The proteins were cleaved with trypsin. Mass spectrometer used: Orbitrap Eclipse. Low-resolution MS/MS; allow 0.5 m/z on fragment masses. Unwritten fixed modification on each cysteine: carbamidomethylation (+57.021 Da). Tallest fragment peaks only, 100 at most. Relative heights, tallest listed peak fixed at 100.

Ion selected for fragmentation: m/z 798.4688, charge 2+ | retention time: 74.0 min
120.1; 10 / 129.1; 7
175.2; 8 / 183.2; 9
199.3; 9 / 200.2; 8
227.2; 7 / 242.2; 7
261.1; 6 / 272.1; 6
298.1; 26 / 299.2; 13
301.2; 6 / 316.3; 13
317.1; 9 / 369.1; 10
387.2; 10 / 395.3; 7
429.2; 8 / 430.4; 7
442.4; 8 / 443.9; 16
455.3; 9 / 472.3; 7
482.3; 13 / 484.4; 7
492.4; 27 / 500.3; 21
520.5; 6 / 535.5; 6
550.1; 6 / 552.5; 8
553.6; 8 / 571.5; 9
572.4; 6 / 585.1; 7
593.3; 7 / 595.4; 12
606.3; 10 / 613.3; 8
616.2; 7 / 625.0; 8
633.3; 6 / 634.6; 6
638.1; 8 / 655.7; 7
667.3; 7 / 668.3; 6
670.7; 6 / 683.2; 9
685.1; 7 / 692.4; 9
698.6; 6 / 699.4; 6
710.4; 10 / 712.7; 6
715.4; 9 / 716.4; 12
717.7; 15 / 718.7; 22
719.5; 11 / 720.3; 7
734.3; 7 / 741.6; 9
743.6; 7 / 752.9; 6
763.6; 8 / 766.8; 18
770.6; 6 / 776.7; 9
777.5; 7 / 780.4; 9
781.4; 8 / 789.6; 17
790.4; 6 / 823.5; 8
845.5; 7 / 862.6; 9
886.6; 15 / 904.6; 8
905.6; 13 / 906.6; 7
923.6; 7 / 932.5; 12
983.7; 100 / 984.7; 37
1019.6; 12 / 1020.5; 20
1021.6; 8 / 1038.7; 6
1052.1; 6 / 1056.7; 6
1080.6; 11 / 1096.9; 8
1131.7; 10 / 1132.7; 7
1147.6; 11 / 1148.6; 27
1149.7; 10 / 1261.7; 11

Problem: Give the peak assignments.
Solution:
  175.2 y1+
  442.4 y4+
  692.4 y6+
  395.3 y7++
  886.6 y8+
  443.9 y8++
  983.7 y9+
  492.4 y9++
  1096.9 y10+
  387.2 b4+
  500.3 b5+
  613.3 b6+
  710.4 b7+
  904.6 b9+
  369.1 b4-H2O+
  482.3 b5-H2O+
  595.4 b6-H2O+
  272.1 a3+
  472.3 a5+
  984.7 y9+ iso1

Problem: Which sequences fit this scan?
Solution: LEGSLLPPPHIPGIR
Match confidence: 99%
Could also be: none found